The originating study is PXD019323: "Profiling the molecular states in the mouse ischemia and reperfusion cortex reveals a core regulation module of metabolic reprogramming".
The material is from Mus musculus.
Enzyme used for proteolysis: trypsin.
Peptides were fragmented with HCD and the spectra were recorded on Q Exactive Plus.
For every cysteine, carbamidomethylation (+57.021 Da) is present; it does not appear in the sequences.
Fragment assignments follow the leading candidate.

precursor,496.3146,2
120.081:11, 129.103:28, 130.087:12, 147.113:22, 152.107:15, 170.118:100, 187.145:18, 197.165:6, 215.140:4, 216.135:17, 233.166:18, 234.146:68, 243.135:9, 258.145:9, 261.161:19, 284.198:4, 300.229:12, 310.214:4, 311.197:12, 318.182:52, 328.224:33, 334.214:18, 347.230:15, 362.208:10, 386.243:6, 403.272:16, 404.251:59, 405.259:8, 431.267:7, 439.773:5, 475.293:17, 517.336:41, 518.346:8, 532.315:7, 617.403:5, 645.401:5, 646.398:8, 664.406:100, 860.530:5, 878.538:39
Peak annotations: 147.113 is y1, 234.146 is y2, 347.230 is y3, 404.251 is y4, 517.336 is y5, 664.406 is y6, 878.538 is y7, 439.773 is y7++, 328.224 is b2, 475.293 is b3, 645.401 is b5, 129.103 is y1-H2O, 130.087 is y1-NH3, 216.135 is y2-H2O, 386.243 is y4-H2O, 646.398 is y6-H2O, 860.530 is y7-H2O, 310.214 is b2-H2O, 311.197 is b2-NH3, 300.229 is a2, 617.403 is a5, 233.166 is int(FL-CO), 258.145 is int(GLS), 261.161 is int(FL), 284.198 is int(LGL), 318.182 is int(FLG), 334.214 is int(K(hib)F-CO), 362.208 is int(K(hib)F), 431.267 is int(FLGL), 532.315 is int(K(hib)FLG), 120.081 is immonium F
Top hit: LK(hib)FLGLSK (high, 90%)
PTMs: hydroxyisobutyrylation on K2; Calculated mass: 990.6114 Da; Error: +3.3 ppm; Bond coverage: 7 of 7; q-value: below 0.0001; From protein: Ganglioside-induced differentiation-associated protein 1-like 1 (Gdap1l1, Q8VE33); Location: 283-290; Organism: Mus musculus; Neutral mass: 990.615 Da; Residues the ladder does not order: none